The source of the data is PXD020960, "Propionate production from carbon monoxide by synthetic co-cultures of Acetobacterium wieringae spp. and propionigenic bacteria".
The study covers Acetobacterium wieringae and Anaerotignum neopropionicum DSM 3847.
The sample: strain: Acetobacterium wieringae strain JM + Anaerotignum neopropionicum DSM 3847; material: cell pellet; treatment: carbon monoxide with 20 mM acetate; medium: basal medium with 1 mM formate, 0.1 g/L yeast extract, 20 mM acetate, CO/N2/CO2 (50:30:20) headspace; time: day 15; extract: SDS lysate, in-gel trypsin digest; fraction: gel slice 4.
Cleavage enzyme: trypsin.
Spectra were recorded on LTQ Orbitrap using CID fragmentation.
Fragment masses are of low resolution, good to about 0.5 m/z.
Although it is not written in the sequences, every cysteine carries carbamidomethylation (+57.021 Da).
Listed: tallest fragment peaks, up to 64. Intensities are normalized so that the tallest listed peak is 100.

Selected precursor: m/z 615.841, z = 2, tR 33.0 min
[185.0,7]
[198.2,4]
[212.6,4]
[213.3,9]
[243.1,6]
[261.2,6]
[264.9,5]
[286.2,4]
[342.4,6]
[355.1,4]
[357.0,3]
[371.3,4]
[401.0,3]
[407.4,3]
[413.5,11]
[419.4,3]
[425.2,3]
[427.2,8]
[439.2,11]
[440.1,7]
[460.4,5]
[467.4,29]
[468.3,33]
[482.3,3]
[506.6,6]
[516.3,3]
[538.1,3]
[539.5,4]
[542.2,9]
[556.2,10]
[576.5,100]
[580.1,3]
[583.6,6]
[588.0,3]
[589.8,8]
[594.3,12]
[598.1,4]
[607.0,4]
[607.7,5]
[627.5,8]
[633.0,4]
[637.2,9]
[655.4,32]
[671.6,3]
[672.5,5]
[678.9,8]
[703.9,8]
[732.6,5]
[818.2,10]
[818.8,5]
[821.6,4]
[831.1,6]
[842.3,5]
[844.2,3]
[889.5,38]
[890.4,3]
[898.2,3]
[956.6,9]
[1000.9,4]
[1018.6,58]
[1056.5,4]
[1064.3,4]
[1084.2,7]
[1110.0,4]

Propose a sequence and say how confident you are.
1. IVEAELPGFQK (confidence 99%)

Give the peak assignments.
576.5 y5, 1018.6 y9, 889.5 y8, 655.4 b6, 413.5 b4, 818.2 y7, 213.3 b2, 956.6 b9, 542.2 b5, 627.5 a6, 342.4 b3, 672.5 y6-NH3, 890.4 y8 isotope

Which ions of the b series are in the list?
b2, b3, b4, b5, b6 and b9.